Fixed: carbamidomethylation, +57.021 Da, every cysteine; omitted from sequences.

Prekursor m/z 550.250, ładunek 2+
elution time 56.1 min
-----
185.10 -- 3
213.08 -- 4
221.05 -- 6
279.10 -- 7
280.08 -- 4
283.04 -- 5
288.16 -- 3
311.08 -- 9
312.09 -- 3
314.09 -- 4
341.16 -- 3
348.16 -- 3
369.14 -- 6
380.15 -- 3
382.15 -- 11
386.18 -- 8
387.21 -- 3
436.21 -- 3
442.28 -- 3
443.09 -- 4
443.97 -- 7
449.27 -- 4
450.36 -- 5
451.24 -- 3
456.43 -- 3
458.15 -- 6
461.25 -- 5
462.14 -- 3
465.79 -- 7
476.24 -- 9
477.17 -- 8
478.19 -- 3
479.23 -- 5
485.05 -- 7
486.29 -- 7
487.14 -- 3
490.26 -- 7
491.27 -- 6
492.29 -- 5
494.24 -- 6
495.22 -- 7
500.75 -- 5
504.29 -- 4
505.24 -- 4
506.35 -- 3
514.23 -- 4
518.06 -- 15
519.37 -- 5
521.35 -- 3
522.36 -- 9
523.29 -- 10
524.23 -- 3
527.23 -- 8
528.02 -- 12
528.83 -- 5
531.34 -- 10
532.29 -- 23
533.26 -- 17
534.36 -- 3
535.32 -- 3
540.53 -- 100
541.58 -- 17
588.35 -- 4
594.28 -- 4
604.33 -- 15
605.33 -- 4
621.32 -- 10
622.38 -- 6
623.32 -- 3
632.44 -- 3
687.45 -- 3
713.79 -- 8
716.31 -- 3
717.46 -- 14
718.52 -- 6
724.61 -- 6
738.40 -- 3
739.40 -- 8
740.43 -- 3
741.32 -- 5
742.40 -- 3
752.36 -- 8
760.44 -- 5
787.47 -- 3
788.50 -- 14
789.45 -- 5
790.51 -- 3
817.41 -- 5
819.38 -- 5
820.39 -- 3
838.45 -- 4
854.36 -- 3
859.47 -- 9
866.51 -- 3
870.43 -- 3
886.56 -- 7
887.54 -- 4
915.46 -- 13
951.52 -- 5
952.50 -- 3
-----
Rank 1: IAYMMEDAR
Reliability: 0.75
Also possible: something unlisted, 0.25
Ion assignments: 185.10 (b2) | 311.08 (y5++) | 348.16 (b3) | 461.25 (b4-H2O) | 479.23 (b4) | 490.26 (y4) | 604.33 (y5-NH3) | 605.33 (y5-NH3 isotope) | 621.32 (y5) | 739.40 (b6) | 740.43 (b6 isotope) | 752.36 (y6) | 854.36 (b7) | 915.46 (y7)

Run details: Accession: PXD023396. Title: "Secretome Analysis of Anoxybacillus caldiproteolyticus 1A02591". Material from Thermaerobacillus caldiproteolyticus was analysed. Sample details: strain: 1A02591; material: culture supernatant (secretome); medium: casein medium (0.3% casein, 0.2% yeast extract, artificial seawater, pH 7.5); time: 12 h growth at 55°C; extract: TCA/acetone precipitated proteins, trypsin digest; genome: JAEILW000000000. The proteins were cleaved with trypsin. Spectra were acquired by CID fragmentation; the instrument was LTQ Orbitrap Elite. The fragment scans are low resolution (about ±0.5 m/z).